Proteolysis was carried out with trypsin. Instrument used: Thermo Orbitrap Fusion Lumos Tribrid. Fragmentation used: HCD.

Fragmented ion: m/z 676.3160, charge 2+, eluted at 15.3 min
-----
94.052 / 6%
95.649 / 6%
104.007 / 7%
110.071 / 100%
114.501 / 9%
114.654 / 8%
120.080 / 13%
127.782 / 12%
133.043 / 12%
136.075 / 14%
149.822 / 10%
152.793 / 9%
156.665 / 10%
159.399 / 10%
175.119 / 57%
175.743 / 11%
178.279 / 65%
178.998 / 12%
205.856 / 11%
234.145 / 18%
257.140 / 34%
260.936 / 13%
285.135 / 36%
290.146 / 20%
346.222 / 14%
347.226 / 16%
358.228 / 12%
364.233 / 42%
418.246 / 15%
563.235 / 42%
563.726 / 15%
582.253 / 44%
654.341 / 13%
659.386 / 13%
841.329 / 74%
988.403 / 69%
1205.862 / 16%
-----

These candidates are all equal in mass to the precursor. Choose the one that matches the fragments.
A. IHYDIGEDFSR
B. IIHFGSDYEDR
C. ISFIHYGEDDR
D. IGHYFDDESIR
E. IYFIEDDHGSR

B - IIHFGSDYEDR.

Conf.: 99%
Annotated peaks: y1 = 175.119; y2 = 290.146; y4 = 582.253; y7 = 841.329; y8 = 988.403; y9++ = 563.235; b3 = 364.233; b3-H2O = 346.222; internal HF-CO = 257.140; internal HF = 285.135; H immonium = 110.071; F immonium = 120.080; Y immonium = 136.075